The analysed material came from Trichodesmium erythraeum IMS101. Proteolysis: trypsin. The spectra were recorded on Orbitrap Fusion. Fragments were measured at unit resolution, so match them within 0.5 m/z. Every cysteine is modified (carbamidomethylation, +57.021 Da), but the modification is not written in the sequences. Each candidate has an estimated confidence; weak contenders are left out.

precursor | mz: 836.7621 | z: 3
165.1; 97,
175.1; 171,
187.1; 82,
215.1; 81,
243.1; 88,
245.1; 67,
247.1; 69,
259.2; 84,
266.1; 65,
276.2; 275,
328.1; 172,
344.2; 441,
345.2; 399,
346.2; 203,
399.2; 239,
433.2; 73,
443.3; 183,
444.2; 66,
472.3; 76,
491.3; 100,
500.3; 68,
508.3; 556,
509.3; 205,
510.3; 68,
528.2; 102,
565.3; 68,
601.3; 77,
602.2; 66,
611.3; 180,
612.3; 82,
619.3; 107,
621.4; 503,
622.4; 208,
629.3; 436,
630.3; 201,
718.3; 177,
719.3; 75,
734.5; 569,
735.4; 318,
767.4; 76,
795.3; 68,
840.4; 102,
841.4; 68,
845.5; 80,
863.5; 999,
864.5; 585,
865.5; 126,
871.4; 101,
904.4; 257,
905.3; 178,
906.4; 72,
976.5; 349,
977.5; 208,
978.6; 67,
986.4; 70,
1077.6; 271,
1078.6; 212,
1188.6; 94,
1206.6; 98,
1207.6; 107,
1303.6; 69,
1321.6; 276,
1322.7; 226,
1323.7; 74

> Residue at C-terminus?
Arginine, symbol R.

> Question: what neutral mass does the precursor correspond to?
By the relation M = (m/z − 1.00728) × 3, M is 2507.264 Da.

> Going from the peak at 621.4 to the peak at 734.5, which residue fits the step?
The observed gap, 113.1, agrees with the residue mass of leucine or isoleucine (L/I), 113.1.

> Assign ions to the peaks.
175.1 → y1 +R
508.3 → y4 +YGL
621.4 → y5 +L
734.5 → y6 +I
863.5 → y7 +E
976.5 → y8 +I
1077.6 → y9 +T
1206.6 → y10 +E
1321.6 → y11 +D
276.2 → b2 +FQ
187.1 → b3²⁺ +P
472.3 → b4 +V
619.3 → b5 +M(ox)
718.3 → b6 +V
904.4 → b8 +GE
328.1 → y3-NH3
491.3 → y4-NH3
845.5 → y7-H2O
1188.6 → y10-H2O
259.2 → b2-NH3
601.3 → b5-H2O
345.2 → y3 or a3
509.3 → y4 M+1
622.4 → y5 M+1
719.3 → b6 M+1
735.4 → y6 M+1
864.5 → y7 M+1
905.3 → b8 M+1
977.5 → y8 M+1
1078.6 → y9 M+1
1322.7 → y11 M+1

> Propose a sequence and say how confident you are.
FQPVM(ox)VGEPSVDETIEILYGLR
Est. probability: 0.99
Could also be: none

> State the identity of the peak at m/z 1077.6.
The ion observed at m/z 1077.6 is y9. It represents the last 9 residues (TIEILYGLR), charge 1+.